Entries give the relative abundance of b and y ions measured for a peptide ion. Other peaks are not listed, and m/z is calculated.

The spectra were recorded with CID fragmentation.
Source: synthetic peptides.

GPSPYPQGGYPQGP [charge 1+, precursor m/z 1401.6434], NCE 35
398.203 23 y4+
502.230 9 b5+
561.267 29 y5+
618.288 17 y6+
675.310 40 y7+
727.341 124 b7+
784.362 61 b8+
803.368 7 y8+
841.384 112 b9+
900.421 964 y9+
1004.447 999 b10+
1063.484 28 y10+
1101.500 19 b11+
1160.537 850 y11+
1229.559 408 b12+
1247.569 251 y12+
1286.580 344 b13+
1344.622 37 y13+

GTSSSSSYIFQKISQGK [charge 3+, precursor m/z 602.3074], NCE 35
204.134 3 y2+
210.116 4 y4++
246.108 5 b3+
330.706 2 y6++
332.193 3 y3+
333.140 12 b4+
394.735 7 y7++
419.225 28 y4+
420.173 19 b5+
468.269 50 y8++
507.205 17 b6+
524.811 18 y9++
532.309 48 y5+
594.237 91 b7+
606.343 12 y10++
637.307 16 b12++
649.859 53 y11++
660.404 11 y6+
693.375 251 y12++
693.849 251 b13++
736.891 251 y13++
737.365 251 b14++
757.300 17 b8+
780.407 245 y14++
788.462 28 y7+
801.394 8 b15++
823.923 999 y15++
870.384 9 b9+
874.447 2 y16++
935.531 4 y8+
1017.452 3 b10+
1145.511 3 b11+
1273.606 1 b12+

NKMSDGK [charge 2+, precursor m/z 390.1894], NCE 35
147.113 63 y1+
204.134 751 y2+
231.112 15 b4++
243.145 176 b2+
269.121 19 y5++
317.137 36 b6++
319.161 50 y3+
333.168 105 y6++
374.186 167 b3+
406.193 117 y4+
461.218 28 b4+
537.234 624 y5+
576.245 999 b5+
633.266 48 b6+
665.329 31 y6+

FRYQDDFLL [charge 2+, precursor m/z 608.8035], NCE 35
245.186 55 y2+
298.153 1 b4++
304.177 25 b2+
392.254 11 y3+
413.180 3 b6++
467.240 6 b3+
486.714 70 b7++
507.281 6 y4+
535.269 45 y8++
543.256 999 b8++
595.299 41 b4+
622.308 4 y5+
710.326 34 b5+
750.367 4 y6+
825.353 35 b6+
913.430 29 y7+
972.421 201 b7+
1069.531 1 y8+
1085.505 134 b8+

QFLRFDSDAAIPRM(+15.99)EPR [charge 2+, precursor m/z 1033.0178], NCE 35
389.218 10 b3+
401.214 14 y3+
540.759 11 b9++
545.319 24 b4+
548.250 21 y4+
586.298 3 y10++
692.388 24 b5+
704.351 8 y5+
759.397 14 b13++
801.404 117 y6+
807.415 999 b6+
832.914 13 b14++
838.912 24 y14++
894.447 70 b7+
895.454 45 y15++
897.436 123 b15++
914.488 186 y7+
945.962 596 b16++
985.525 134 y8+
1009.474 975 b8+
1056.562 934 y9+
1080.511 32 b9+
1151.548 32 b10+
1171.589 42 y10+
1258.621 692 y11+
1264.632 108 b11+
1361.685 3 b12+
1373.648 12 y12+
1517.786 12 b13+
1520.716 28 y13+
1664.821 13 b14+
1676.817 4 y14+
1793.864 80 b15+
1890.917 11 b16+

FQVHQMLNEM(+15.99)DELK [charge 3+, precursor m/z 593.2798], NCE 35
195.123 2 y3++
256.634 7 b4++
260.197 100 y2+
276.134 170 b2+
320.664 27 b5++
326.155 7 y5++
375.203 35 b3+
386.184 71 b6++
389.239 37 y3+
390.676 29 y6++
442.726 121 b7++
447.697 139 y7++
499.747 97 b8++
504.239 176 y8++
504.266 176 y4+
512.262 64 b4+
564.269 85 b9++
569.760 39 y9++
633.789 62 y10++
637.786 35 b10++
640.320 51 b5+
651.302 147 y5+
695.300 77 b11++
702.318 162 y11++
751.853 999 y12++
759.821 152 b12++
771.361 131 b6+
780.344 198 y6+
815.882 130 y13++
816.363 130 b13++
884.445 124 b7+
894.387 458 y7+
998.488 30 b8+
1007.471 53 y8+
1127.530 7 b9+
1138.512 11 y9+
1266.570 11 y10+
1274.566 3 b10+
1389.593 1 b11+
1502.698 1 y12+
1518.635 1 b12+

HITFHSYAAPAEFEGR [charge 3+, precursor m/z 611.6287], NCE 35
175.119 1 y1+
232.140 43 y2+
251.150 83 b2+
318.666 76 b5++
352.198 5 b3+
354.669 9 y6++
361.183 15 y3+
362.182 156 b6++
403.196 390 y7++
438.714 53 y8++
443.714 132 b7++
474.233 6 y9++
479.233 528 b8++
499.266 30 b4+
508.251 98 y4+
514.751 696 b9++
555.764 12 y10++
563.277 50 b10++
598.796 49 b11++
599.280 49 y11++
636.325 74 b5+
637.294 150 y5+
663.317 68 b12++
667.810 19 y12++
708.331 118 y6+
723.357 27 b6+
736.852 25 b13++
741.344 8 y13++
791.868 222 y14++
801.373 57 b14++
805.384 999 y7+
829.884 5 b15++
848.410 87 y15++
876.421 200 y8+
886.421 10 b7+
947.458 180 y9+
957.458 38 b8+
1028.495 218 b9+
1110.521 39 y10+
1125.548 1 b10+
1196.585 1 b11+
1197.553 30 y11+
1325.627 1 b12+

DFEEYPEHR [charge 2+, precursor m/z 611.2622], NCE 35
175.119 18 y1+
263.103 133 b2+
269.640 23 y4++
312.178 125 y2+
351.172 18 y5++
392.145 116 b3+
415.693 30 y6++
441.220 36 y3+
480.215 163 y7++
521.188 241 b4+
524.206 3 b8++
538.273 999 y4+
553.749 350 y8++
684.251 156 b5+
701.337 614 y5+
781.304 10 b6+
830.379 375 y6+
910.346 15 b7+
959.422 185 y7+
1047.405 53 b8+
1106.490 1 y8+

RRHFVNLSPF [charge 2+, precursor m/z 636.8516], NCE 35
263.139 93 y2+
313.210 305 b2+
350.171 10 y3+
450.268 44 b3+
462.270 29 b7++
463.255 37 y4+
480.751 497 y8++
554.312 999 b9++
577.298 38 y5+
597.337 135 b4+
676.366 51 y6+
696.405 7 b5+
810.448 24 b6+
823.435 36 y7+
923.532 13 b7+
960.494 308 y8+
1010.564 81 b8+
1107.617 128 b9+
1116.595 28 y9+

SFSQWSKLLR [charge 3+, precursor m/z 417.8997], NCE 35
175.119 26 y1+
201.147 16 y3++
235.108 119 b2+
265.195 6 y4++
288.203 70 y2+
308.711 9 y5++
322.140 22 b3+
401.287 50 y3+
426.206 13 b7++
450.198 1 b4+
465.780 13 y7++
482.748 46 b8++
509.296 999 y8++
529.382 1 y4+
539.290 4 b9++
582.830 30 y9++
616.414 9 y5+
636.278 2 b5+
723.310 1 b6+
802.493 3 y6+
964.489 1 b8+

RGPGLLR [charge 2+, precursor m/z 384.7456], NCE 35
175.119 753 y1+
214.130 122 b2+
241.148 23 b5++
278.184 140 y5++
288.203 218 y2+
306.695 140 y6++
311.183 42 b3+
368.204 174 b4+
401.287 45 y3+
458.309 49 y4+
481.288 692 b5+
555.361 354 y5+
594.372 999 b6+
612.383 636 y6+

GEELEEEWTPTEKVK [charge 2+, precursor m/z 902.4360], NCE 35
316.114 68 b3+
374.276 53 y3+
401.737 2 y7++
429.198 54 b4+
494.777 14 y8++
503.319 35 y4+
558.241 66 b5+
559.298 21 y9++
604.366 25 y5+
623.819 45 y10++
687.283 96 b6+
688.341 100 y11++
701.419 999 y6+
744.883 274 y12++
779.849 16 b13++
802.467 650 y7+
809.404 264 y13++
816.326 177 b7+
829.383 55 b14++
988.546 618 y8+
1002.405 201 b8+
1103.453 329 b9+
1117.589 440 y9+
1200.505 17 b10+
1246.631 515 y10+
1301.553 15 b11+
1375.674 291 y11+
1430.596 56 b12+
1488.758 41 y12+
1558.691 44 b13+
1617.801 11 y13+
1657.759 171 b14+

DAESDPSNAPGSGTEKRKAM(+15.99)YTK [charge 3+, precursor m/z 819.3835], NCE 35
248.160 2 y2+
315.152 10 y5++
316.114 186 b3+
379.199 1 y6++
403.146 56 b4+
411.224 21 y3+
457.250 8 y7++
518.173 230 b5+
521.297 59 y8++
558.259 11 y4+
585.819 8 y9++
615.226 13 b6+
629.296 17 y5+
636.342 12 y10++
664.853 38 y11++
702.258 31 b7+
708.369 44 y12++
736.880 44 y13++
757.391 328 y6+
772.329 14 b16++
785.406 999 y14++
820.925 14 y15++
850.380 3 b17++
877.946 199 y16++
887.338 167 b9+
913.492 23 y7+
914.427 16 b18++
921.462 225 y17++
949.946 7 b19++
984.391 4 b10+
1023.463 13 b20++
1027.502 606 y19++
1041.412 25 b11+
1041.587 25 y8+
1071.018 968 y20++
1104.995 19 b21++
1128.444 10 b12+
1135.540 177 y21++
1155.519 38 b22++
1170.630 2 y9+
1171.058 2 y22++
1185.465 2 b13+
1271.678 2 y10+
1328.699 2 y11+
1415.556 8 b15+
1415.731 8 y12+
1472.753 1 y13+
1543.651 1 b16+
1569.805 6 y14+
1640.842 1 y15+

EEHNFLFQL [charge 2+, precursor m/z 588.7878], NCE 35
259.092 15 b2+
260.160 185 y2+
329.135 2 b5++
385.677 6 b6++
396.151 14 b3+
407.229 246 y3+
459.211 92 b7++
510.194 115 b4+
520.313 44 y4+
523.241 999 b8++
657.263 67 b5+
667.381 10 y5+
770.347 421 b6+
781.424 15 y6+
917.415 414 b7+
918.483 159 y7+
1045.474 63 b8+
1047.526 3 y8+